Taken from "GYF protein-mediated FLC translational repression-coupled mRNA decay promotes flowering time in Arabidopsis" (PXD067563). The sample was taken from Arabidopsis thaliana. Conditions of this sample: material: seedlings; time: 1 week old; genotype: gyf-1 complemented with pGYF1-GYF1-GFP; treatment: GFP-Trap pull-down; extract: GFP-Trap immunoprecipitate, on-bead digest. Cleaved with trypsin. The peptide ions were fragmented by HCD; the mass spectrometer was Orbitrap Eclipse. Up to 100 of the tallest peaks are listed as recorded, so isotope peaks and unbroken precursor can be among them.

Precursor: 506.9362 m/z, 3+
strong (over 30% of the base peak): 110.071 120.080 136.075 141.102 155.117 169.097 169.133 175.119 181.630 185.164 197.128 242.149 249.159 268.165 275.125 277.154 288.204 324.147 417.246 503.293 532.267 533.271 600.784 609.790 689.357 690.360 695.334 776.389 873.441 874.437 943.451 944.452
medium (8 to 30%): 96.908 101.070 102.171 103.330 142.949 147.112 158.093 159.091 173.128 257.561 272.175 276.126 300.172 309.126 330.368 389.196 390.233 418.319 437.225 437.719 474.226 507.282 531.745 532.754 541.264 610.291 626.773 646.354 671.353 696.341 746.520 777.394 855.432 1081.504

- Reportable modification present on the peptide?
  The answer is no.

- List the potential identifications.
  IYLQQPSGESQLR
Match probability: 99%

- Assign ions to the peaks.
  101.070 immonium Q; 136.075 immonium Y; 158.093 y1-NH3; 175.119 y1; 249.159 a2; 277.154 b2; 288.204 y2; 437.225 y8++; 503.293 y4; 533.271 internal-YLQQ; 646.354 b5; 671.353 y6-H2O; 689.357 y6; 690.360 y6 isotope; 776.389 y7; 777.394 y7 isotope; 855.432 y8-H2O; 873.441 y8; 874.437 y8 isotope

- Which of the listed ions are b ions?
  b2 and b5.

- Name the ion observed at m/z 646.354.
  The identity of the m/z 646.354 peak is b5: the first 5 residues (IYLQQ), charge 1+.

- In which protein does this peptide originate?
  Classical AGP protein (At5g11680, Q9LYG2), residues 184 to 196 (not unique: other genes encoding it, 1).